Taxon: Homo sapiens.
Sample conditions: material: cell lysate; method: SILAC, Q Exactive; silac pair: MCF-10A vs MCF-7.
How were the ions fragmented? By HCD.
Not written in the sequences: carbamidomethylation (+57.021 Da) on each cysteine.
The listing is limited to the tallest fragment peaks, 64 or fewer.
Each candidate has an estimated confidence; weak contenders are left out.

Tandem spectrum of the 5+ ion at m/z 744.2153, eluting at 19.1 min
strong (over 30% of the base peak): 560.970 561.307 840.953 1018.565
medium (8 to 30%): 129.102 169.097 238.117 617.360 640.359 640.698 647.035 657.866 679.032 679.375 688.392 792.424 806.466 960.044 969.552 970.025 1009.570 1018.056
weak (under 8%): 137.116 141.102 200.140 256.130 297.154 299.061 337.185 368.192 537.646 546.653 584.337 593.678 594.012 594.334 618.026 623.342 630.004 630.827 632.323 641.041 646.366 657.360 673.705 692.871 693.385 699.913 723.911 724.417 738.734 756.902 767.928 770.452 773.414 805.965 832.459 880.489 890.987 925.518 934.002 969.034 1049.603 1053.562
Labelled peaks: y6 (632.323), y12^2+ (657.360), y13^2+ (692.871), y14^2+ (756.902), y15^2+ (792.424), y16^2+ (840.953), y16^3+ (560.970), y18^2+ (934.002), y20^2+ (1018.056), y20^3+ (679.032), y21^2+ (1053.562), b2 (200.140), b15^2+ (770.452), b16^2+ (805.965), b16^3+ (537.646), b18^3+ (593.678), b19^2+ (925.518), b19^3+ (617.360), b20^2+ (969.034), b20^3+ (646.366), b21^2+ (1018.565), b21^3+ (679.375), b20-H2O^2+ (960.044), b21-H2O^2+ (1009.570), internal-AP-CO (141.102), internal-AP (169.097), internal-PAS-H2O (238.117), internal-PAS (256.130), internal-PAQ (297.154), internal-PAQA (368.192), y16^3+ isotope (561.307), b18^3+ isotope (594.012), y12^2+ isotope (657.866), b16^2+ isotope (806.466)
Proposed peptide: AKAKAKAKDQTKAQAAAPASVPAQAPKRTQAPTKASE isolated at M+1
Posterior probability: 90%
Close rivals: none
Theoretical neutral mass: 3715.0493 Da | Species: Homo sapiens | Precursor neutral mass: 3716.040 Da (M+1 peak)